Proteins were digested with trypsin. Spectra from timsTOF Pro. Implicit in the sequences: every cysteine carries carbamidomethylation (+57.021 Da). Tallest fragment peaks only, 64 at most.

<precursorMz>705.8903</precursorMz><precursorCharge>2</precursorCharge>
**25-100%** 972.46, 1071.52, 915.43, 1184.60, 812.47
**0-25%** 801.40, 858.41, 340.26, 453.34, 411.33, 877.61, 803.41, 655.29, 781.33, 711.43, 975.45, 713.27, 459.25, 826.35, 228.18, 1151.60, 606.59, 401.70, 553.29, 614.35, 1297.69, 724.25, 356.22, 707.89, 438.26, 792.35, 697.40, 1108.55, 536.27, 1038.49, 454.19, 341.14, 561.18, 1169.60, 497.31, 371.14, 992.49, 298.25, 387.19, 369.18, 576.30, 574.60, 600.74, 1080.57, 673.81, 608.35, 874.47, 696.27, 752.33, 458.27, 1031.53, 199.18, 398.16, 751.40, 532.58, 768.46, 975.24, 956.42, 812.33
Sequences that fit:
- LLLVGGGPEDEAIK (confidence 99%)
PTMs: none
Formula: C63H107N15O21
Share of listed intensity explained: 52%
Cleavages seen: 9 of 13
Observed mass: 1409.766 Da
Peaks accounted for:
| m/z | ion |
|---|---|
| 199.18 | a(2) |
| 340.26 | b(3) |
| 536.27 | y(11)²⁺ |
| 655.29 | int(PEDEAI) |
| 697.40 | prec-NH3²⁺ |
| 801.40 | y(7) |
| 858.41 | y(8) |
| 915.43 | y(9) |
| 972.46 | y(10) |
| 1071.52 | y(11) |
| 1080.57 | b(11) |
| 1151.60 | b(12) |
| 1184.60 | y(12) |
| 1297.69 | y(13) |